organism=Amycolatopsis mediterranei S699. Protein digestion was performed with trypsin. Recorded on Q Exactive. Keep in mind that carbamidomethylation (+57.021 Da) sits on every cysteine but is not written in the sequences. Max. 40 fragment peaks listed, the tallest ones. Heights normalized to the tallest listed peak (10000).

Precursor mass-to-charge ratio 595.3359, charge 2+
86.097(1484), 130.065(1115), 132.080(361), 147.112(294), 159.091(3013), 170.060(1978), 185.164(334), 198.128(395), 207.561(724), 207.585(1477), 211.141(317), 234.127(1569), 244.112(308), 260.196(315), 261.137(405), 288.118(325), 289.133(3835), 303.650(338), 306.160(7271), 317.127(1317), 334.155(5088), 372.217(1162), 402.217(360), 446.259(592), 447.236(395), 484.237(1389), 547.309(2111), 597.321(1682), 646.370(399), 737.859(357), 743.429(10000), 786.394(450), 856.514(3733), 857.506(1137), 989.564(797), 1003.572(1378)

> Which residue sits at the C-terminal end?
Residue: lysine (K).

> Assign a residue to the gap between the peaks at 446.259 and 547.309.
It works out to 101.050, which fits threonine (T) (residue mass 101.048).

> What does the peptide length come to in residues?
The peptide has 10 residues.

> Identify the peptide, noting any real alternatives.
WFLPVTGELK - secure, 99%

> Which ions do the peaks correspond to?
mz,ion
147.112,y1
260.196,y2
446.259,y4
547.309,y5
646.370,y6
743.429,y7
372.217,y7++
856.514,y8
1003.572,y9
334.155,b2
447.236,b3
306.160,a2
211.141,LP internal
288.118,TGE internal
484.237,PVTGE internal
597.321,PVTGEL internal
86.097,immonium L/I
159.091,immonium W

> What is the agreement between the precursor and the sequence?
Referenced to the computed m/z of 595.3344, the error is +2.5 ppm.

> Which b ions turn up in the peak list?
b2 and b3.

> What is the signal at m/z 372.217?
Ion: y7++. m/z: 372.217. Corresponds to the last 7 residues (PVTGELK), charge 2+.